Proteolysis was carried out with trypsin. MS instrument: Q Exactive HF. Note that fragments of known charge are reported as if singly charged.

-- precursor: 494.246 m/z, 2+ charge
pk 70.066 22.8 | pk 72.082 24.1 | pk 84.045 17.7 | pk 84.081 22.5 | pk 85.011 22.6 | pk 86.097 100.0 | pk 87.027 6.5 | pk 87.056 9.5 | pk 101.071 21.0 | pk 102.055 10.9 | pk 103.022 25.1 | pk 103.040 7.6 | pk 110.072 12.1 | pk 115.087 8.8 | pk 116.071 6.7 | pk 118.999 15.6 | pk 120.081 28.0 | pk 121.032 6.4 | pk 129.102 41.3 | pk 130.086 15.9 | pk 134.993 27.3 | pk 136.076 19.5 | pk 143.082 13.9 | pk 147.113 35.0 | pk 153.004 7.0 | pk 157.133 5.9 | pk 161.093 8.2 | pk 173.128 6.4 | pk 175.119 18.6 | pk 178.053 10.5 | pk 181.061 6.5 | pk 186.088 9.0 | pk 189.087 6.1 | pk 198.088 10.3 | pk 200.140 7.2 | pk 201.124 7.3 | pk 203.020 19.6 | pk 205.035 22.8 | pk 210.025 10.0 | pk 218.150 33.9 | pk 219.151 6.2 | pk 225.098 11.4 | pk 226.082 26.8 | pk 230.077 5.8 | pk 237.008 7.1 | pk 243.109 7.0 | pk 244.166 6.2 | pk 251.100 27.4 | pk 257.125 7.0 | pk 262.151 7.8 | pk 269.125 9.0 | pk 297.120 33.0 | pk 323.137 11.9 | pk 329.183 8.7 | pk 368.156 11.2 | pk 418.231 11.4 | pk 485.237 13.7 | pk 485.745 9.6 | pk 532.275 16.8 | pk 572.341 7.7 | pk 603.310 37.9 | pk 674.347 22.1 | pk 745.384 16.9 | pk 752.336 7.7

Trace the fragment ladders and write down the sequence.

With a charge of 2+, the precursor at m/z 494.246 amounts to 986.477 Da as a neutral molecule.

y ions in order from the C-terminus, measured from water plus a proton (19.018):
y1 147.113: +128.095 = K
y2 218.150: +71.037 = A
y4 418.231: +200.081 = a gap that fits A + E (order open)
y5 532.275: +114.044 = N
y6 603.310: +71.035 = A
y7 674.347: +71.037 = A
y8 745.384: +71.037 = A
MH+ - last y ion: 242.10 = a gap that fits N + Q (order open)

That gives [242.10 Da]AAAN[200.081 Da]AK; these steps do not settle the rest.

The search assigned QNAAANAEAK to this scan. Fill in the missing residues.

242.10: QN, 242.102 by calculation
200.081: AE, 200.080 by calculation
Its calculated mass is 986.478 Da, and the precursor gives 986.477.

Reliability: 99%
Interpreted peaks: 147.113 [y1]; 218.150 [y2]; 418.231 [y4]; 532.275 [y5]; 603.310 [y6]; 674.347 [y7]; 745.384 [y8]; 243.109 [b2]; 129.102 [y1-H2O]; 130.086 [y1-NH3]; 200.140 [y2-H2O]; 201.124 [y2-NH3]; 329.183 [y3-H2O]; 225.098 [b2-H2O]; 226.082 [b2-NH3]; 297.120 [b3-NH3]; 368.156 [b4-NH3]; 752.336 [b8-H2O]; 101.071 [a1]; 485.237 [precursor-H2O++]; 257.125 [int. NAA]; 84.045 [Imm-E-H2O]; 84.081 [Imm-K-NH3]; 87.056 [Imm-N]; 102.055 [Imm-E]; 219.151 [y2 13C]